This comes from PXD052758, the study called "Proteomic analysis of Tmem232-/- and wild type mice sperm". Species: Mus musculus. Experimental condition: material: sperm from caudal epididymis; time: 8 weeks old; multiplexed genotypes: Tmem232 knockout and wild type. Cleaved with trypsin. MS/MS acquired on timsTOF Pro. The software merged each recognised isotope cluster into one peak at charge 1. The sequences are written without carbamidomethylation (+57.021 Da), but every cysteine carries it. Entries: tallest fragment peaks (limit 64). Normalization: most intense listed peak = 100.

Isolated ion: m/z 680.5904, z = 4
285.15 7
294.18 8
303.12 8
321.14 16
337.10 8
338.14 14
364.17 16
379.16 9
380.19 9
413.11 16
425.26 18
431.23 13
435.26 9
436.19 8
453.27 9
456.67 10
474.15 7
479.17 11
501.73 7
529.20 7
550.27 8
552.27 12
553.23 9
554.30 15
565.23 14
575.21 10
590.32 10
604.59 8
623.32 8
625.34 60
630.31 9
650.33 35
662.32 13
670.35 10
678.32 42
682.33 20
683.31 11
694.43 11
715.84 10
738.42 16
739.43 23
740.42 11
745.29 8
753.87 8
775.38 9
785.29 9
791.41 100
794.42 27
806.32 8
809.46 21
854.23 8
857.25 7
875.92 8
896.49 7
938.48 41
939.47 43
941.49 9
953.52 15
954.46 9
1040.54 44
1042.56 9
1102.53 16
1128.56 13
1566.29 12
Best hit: SNHPEILFYLNTYSSGSAIAEHLR
Confidence: firm
Alternatives: none
Modified residues: none; Monoisotopic mass: 2718.3402 Da; Intensity explained: 43%; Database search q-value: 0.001; From protein: Collagen alpha-5(VI) chain (Col6a5, A6H584); Species: Mus musculus
Identified fragments: y3 +HLR at 425.26, y4 +E at 554.30, y5 +A at 625.34, y6 +I at 738.42, y7 +A at 809.46, y8 +S at 896.49, y9 +G at 953.52, y10 +S at 1040.54, b4 at 436.19, b5 +E at 565.23, b6 +I at 678.32, b7 +L at 791.41, b8 +F at 938.48, b3-H2O at 321.14, EHL internal at 380.19, PEIL internal at 453.27